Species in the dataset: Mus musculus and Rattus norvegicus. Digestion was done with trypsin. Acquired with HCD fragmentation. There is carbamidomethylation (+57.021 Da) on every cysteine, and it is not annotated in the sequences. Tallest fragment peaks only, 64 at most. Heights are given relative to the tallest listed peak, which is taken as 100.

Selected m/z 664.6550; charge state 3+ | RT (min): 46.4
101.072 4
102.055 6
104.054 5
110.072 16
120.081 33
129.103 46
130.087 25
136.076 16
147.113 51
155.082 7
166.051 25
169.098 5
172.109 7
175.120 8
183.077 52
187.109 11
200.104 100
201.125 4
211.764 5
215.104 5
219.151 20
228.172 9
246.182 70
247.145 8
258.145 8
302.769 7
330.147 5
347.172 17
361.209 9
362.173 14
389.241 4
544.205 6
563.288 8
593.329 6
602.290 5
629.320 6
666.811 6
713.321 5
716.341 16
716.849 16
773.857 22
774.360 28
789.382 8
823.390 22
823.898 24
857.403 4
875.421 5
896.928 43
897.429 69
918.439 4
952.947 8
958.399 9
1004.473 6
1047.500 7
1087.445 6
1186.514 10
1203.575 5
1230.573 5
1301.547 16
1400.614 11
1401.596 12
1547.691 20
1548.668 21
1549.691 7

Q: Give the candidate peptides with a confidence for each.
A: AQFVDVEEREPEAMDVK
ID confidence: 99%

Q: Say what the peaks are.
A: 101.072: imm(Q), 102.055: imm(E), 104.054: imm(M), 120.081: imm(F), 129.103: y1-H2O, 130.087: y1-NH3, 147.113: y1, 172.109: a2, 183.077: b2-NH3, 187.109: internal-VD-CO, 200.104: b2, 215.104: internal-VD, 219.151: internal-FV-CO, 228.172: y2-H2O, 246.182: y2, 247.145: internal-FV, 330.147: b3-NH3, 347.172: b3, 361.209: y3, 362.173: internal-FVD, 563.288: y5, 602.290: b10^2, 666.811: y11^2, 716.341: y12^2, 773.857: y13^2, 774.360: y13^2 M+1, 789.382: b7, 823.390: y14^2, 823.898: y14^2 M+1, 896.928: y15^2, 897.429: y15^2 M+1, 1203.575: b10

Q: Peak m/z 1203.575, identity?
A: That's b10 at m/z 1203.575, in other words the first 10 residues (AQFVDVEERE), charge 1+.

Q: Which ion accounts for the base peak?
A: Identity of m/z 200.104: b2 - the first 2 residues (AQ), charge 1+.

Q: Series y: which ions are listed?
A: y1, y2, y3, y5, y11, y12, y13, y14 and y15.

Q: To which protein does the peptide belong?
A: Teneurin transmembrane protein 4 (Tenm4, A0ABK0LJN5, Rattus norvegicus), residues 13 to 29; number of other genes with the same peptide: 1.